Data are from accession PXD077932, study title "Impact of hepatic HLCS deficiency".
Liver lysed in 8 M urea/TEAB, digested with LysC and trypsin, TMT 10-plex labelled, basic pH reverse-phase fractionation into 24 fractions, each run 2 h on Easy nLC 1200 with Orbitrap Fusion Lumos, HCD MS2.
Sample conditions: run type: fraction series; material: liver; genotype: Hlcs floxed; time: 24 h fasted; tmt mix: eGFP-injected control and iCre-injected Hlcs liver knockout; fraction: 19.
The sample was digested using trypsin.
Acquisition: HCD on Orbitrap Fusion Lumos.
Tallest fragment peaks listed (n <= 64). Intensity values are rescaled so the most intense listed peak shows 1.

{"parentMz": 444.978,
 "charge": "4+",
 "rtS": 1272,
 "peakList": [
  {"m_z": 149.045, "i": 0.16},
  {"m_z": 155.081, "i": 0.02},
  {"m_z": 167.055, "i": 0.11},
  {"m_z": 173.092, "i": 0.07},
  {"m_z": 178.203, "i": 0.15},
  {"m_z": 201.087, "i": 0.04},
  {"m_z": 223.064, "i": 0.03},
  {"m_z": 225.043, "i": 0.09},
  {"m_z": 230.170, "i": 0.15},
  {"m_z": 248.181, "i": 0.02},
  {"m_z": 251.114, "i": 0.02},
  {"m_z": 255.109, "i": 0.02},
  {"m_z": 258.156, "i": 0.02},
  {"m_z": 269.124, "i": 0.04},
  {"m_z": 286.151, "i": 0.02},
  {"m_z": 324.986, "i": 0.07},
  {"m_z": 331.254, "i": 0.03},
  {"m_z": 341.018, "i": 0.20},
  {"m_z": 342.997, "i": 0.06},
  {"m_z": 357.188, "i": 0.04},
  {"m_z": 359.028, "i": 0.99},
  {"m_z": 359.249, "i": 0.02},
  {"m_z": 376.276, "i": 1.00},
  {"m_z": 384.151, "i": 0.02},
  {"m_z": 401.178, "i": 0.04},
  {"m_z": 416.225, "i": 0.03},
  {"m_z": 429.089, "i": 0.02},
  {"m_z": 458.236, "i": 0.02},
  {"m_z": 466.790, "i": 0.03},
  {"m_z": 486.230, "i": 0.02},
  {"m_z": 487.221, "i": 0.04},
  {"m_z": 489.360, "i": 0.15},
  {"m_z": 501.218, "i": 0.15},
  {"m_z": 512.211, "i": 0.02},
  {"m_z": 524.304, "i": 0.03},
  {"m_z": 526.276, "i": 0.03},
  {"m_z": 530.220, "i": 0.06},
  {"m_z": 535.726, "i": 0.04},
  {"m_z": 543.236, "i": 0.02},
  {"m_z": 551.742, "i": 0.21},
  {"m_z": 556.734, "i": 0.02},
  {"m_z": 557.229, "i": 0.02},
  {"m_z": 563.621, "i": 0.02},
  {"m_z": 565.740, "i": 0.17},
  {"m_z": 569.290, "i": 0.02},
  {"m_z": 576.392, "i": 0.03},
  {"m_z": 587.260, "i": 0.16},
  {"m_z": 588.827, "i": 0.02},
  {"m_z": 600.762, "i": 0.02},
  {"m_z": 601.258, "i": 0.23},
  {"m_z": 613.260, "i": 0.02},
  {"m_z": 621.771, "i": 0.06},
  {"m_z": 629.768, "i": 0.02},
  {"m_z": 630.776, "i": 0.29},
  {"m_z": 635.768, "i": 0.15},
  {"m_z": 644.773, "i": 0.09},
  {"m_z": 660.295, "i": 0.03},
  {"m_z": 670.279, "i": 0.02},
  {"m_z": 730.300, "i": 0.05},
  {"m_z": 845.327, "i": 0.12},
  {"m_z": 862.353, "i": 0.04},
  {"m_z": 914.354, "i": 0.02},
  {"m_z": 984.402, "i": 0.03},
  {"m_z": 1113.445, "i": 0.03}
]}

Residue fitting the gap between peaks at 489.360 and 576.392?
The step is 87.032; serine (S) has residue mass 87.032 and matches it.

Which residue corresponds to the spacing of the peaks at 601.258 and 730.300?
The distance between the peaks is 129.042, which fits the residue mass of glutamate (E), 129.043.

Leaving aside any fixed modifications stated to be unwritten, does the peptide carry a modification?
Yes, the peptide carries a TMT 6/10/11-plex tag on K13.

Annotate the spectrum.
376.276: y1; 489.360: y2; 576.392: y3; 466.790: y6 2+; 524.304: y7 2+; 588.827: y8 2+; 526.276: y11 3+; 569.290: y12 3+; 201.087: b2; 357.188: b3; 486.230: b4; 601.258: b5; 730.300: b6; 845.327: b7; 501.218: b8 2+; 565.740: b9 2+; 401.178: b10 3+; 644.773: b11 2+; 359.249: y1-NH3; 984.402: b8-NH3; 1113.445: b9-NH3; 556.734: b9-H2O 2+; 557.229: b9-NH3 2+; 635.768: b11-H2O 2+; 173.092: a2; 458.236: a4; 258.156: internal ER-CO; 286.151: internal ER; 530.220: internal ERED; 230.170: cleaved tag

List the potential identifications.
AEREDEDREASLK[TMT6plex] [0.99]

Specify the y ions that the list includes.
y1, y2, y3, y6, y7, y8, y11 and y12.

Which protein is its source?
Kinesin family member 13B (Kif13b, A0A286YCV9), residues 551 to 563.

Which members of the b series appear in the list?
b2, b3, b4, b5, b6, b7, b8, b9, b10 and b11.